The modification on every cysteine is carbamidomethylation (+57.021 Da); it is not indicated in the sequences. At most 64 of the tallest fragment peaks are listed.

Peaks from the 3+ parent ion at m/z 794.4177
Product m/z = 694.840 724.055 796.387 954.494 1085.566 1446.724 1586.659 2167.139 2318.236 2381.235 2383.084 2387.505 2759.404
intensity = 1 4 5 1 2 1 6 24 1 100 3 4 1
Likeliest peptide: unknown
Precursor neutral mass: 2380.231 Da

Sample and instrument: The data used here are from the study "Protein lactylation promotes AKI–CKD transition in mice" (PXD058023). Species sampled: Mus musculus. Recorded for this sample: material: kidney. Proteolysis: trypsin. The peptides were measured on timsTOF Pro. Peaks come from MaxQuant's processed lists, in which most multiply charged fragments are given as 1+.